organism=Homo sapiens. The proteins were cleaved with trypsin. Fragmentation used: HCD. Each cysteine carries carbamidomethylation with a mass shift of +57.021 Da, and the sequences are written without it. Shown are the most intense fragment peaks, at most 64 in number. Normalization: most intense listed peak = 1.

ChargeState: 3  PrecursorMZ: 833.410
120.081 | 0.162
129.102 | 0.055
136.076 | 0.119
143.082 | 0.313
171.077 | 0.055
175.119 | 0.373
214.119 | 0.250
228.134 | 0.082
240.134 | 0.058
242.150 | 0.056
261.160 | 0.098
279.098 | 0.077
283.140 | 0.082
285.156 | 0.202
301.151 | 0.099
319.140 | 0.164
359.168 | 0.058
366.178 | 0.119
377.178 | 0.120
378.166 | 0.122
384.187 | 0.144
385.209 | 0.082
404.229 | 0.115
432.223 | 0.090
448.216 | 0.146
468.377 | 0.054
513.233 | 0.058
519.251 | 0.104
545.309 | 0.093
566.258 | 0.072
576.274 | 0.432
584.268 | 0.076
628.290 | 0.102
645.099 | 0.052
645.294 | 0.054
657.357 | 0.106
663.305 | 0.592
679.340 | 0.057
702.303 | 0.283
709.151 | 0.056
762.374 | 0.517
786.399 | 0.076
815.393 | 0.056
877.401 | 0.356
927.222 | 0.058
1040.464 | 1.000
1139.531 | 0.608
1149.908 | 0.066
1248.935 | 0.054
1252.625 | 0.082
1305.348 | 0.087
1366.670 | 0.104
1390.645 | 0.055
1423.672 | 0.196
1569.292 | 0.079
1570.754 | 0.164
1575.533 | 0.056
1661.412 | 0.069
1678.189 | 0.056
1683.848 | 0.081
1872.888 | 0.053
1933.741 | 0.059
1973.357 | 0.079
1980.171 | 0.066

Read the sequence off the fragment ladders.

The precursor ion (m/z 833.410, charge 3+) has a neutral mass of 2497.208 Da.

y series, read from the C-terminus, beginning at water plus a proton (19.018):
y1 175.119: +156.101 = R
y3 377.178: +202.059 = possibly A + M, or D + S (order not shown)
y4 448.216: +71.038 = A
y5 519.251: +71.035 = A
y6 576.274: +57.023 = G
y7 663.305: +87.031 = S
y8 762.374: +99.069 = V
y9 877.401: +115.027 = D
y10 1040.464: +163.063 = Y
y11 1139.531: +99.067 = V
y12 1252.625: +113.094 = L/I
y13 1366.670: +114.045 = N
y14 1423.672: +57.002 = G
y15 1570.754: +147.082 = F
y16 1683.848: +113.094 = L/I
Gap between the last y ion and the whole peptide (MH+): 814.37 = a gap, not read here

Take a proton (1.007) as the start and read the b series from the N-terminus:
b? 143.082: +142.075 = a gap consistent with A + A
b? 214.119: +71.037 = A
b? 301.151: +87.032 = S
b? 702.303: +401.152 = a gap, not read here
b? 815.393: +113.090 = L/I

Together the steps give [gap 142.075]AS[gap 401.152]LLFGNLVYDVSGAA[gap 202.059]R, with each open stretch written as its mass. Leu and Ile weigh the same, so both are written L.

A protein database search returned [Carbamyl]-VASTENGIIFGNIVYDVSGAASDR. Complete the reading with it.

- [Carbamyl]-V: calculated 142.074, observed 142.075
- TENG: calculated 401.155, observed 401.152
- SD: calculated 202.059, observed 202.059
Peptide mass: 2497.208 Da (calculated).

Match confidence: secure
Annotated peaks: y1 = 175.119; y3 = 377.178; y4 = 448.216; y5 = 519.251; y6 = 576.274; y7 = 663.305; y8 = 762.374; y9 = 877.401; y10 = 1040.464; y11 = 1139.531; y12 = 1252.625; y13 = 1366.670; y14 = 1423.672; y15 = 1570.754; y16 = 1683.848; b1 = 143.082; b2 = 214.119; b3 = 301.151; b7 = 702.303; b8 = 815.393; y3-H2O = 359.168; b3-H2O = 283.140; b4-H2O = 384.187; b5-H2O = 513.233; int(NI) = 228.134; int(IF) = 261.160; int(YD) = 279.098; int(NGI) = 285.156; int(FGN) = 319.140; int(VYD) = 378.166; int(IFGN) = 432.223; F immonium = 120.081; Y immonium = 136.076